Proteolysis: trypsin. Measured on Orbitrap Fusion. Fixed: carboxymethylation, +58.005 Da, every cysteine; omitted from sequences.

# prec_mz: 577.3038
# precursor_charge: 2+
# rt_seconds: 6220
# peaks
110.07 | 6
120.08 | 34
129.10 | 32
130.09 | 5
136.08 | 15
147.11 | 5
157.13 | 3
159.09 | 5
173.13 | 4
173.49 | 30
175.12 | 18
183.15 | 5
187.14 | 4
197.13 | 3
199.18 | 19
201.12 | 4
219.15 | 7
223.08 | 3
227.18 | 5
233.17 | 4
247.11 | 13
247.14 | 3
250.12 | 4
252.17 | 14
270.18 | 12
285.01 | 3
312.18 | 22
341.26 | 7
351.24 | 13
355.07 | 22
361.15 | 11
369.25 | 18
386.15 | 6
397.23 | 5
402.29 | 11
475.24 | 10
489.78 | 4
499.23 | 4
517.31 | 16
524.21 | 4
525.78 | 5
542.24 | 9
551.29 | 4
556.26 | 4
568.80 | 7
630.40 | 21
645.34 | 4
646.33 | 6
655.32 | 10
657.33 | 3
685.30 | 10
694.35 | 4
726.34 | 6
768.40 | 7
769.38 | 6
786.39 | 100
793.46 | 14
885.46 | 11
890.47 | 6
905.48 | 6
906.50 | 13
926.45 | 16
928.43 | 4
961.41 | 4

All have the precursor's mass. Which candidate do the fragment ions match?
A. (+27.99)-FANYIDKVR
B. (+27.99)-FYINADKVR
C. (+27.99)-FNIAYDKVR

Candidate A, (+27.99)-FANYIDKVR.

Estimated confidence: probable
Fragment matches:
mz,ion
175.12,y1
402.29,y3
517.31,y4
630.40,y5
793.46,y6
397.23,y6^2
489.78,y8^2
247.11,b2
361.15,b3
524.21,b4
890.47,y7-17
120.08,F immonium
136.08,Y immonium